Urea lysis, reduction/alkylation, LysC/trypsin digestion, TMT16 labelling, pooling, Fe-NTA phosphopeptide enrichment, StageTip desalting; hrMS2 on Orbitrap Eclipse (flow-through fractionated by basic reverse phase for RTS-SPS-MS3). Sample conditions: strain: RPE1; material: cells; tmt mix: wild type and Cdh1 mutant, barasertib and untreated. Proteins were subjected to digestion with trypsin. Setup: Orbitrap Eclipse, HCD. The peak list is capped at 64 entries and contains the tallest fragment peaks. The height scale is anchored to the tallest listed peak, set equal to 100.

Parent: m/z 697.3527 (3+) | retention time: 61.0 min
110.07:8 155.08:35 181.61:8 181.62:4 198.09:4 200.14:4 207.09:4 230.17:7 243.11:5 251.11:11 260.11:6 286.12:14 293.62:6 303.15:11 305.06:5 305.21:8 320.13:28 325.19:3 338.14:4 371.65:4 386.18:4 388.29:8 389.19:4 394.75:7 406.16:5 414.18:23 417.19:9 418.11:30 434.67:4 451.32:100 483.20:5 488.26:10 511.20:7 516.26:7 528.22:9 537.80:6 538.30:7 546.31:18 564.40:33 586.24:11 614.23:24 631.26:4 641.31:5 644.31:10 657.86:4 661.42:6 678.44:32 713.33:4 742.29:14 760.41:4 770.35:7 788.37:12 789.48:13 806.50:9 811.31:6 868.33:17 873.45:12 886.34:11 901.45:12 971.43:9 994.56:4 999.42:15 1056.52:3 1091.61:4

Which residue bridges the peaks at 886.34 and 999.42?
The peaks are 113.08 apart, matching leucine or isoleucine (L/I) with residue mass 113.08.

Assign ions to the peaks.
451.32 y1; 564.40 y2; 678.44 y3; 806.50 y4; 994.56 y6; 1091.61 y7; 546.31 y7 2+; 251.11 b2; 418.11 b3; 614.23 b5; 742.29 b6; 371.65 b6 2+; 886.34 b8; 999.42 b9; 661.42 y3-NH3; 789.48 y4-NH3; 537.80 y7-NH3 2+; 320.13 b3-H3PO4; 417.19 b4-H3PO4; 516.26 b5-H3PO4; 644.31 b6-H3PO4; 811.31 b7-H2O; 406.16 b7-H2O 2+; 788.37 b8-H3PO4; 868.33 b8-H2O; 434.67 b8-H2O 2+; 901.45 b9-H3PO4; 586.24 a5; 971.43 a9; 155.08 int. PG; 243.11 int. QN; 260.11 int. MQ; 286.12 int. PGM; 305.06 int. HS[Phospho]; 325.19 int. PVQ; 414.18 int. PGMQ; 528.22 int. PGMQN; 641.31 int. PGMQNL; 110.07 imm(H); 305.21 cleaved tag; 538.30 y7-NH3 2+ iso1

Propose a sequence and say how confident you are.
[Acetyl]-AHS[Phospho]PVQSGLPGMQNLK[TMTpro], confident, 99%